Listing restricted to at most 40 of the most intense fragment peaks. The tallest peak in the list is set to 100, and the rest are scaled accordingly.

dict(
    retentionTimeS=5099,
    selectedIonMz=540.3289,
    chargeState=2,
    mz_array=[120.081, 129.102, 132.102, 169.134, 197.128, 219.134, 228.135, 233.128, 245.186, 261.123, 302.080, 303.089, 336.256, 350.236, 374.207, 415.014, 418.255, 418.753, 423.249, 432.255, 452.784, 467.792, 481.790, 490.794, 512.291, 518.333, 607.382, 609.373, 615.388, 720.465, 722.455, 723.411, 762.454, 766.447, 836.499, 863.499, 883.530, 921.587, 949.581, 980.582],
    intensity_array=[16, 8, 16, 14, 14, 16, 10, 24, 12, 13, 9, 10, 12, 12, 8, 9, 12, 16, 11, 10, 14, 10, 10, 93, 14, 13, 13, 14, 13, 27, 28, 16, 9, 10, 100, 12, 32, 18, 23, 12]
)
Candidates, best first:
- VPYLKIFTV (0.99)
PTMs: none | Elemental formula: C55H86N10O12 | Theoretical neutral mass: 1078.6427 Da | Matched intensity: 39% | Cleavages seen: 6 of 8 | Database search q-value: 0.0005 | Protein match: RNA/RNP complex-1-interacting phosphatase (DUSP11, O75319) | Protein's organism: Homo sapiens | Order not shown by the fragments: K5-F7
Annotation:
219.134  y2 +TV
607.382  y5 +KIF
720.465  y6 +L
883.530  y7 +Y
980.582  y8 +P
490.794  y8^2+
197.128  b2 +VP
481.790  b8^2+
169.134  a2
374.207  internal PYL
518.333  internal YLKI
615.388  internal PYLKI
762.454  internal PYLKIF
120.081  immonium F
Another precursor seems to contribute: LPREILNLI (2+), giving y1 132.102, y2 245.186, b5 609.373, b6 722.455, b7 836.499, b8 949.581

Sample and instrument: Species sampled: Homo sapiens. Experimental condition: extract: HLA-I bound peptides (immunoprecipitation). The workflow contained no protease digestion step. MS/MS on Orbitrap Fusion Lumos, fragmentation by HCD.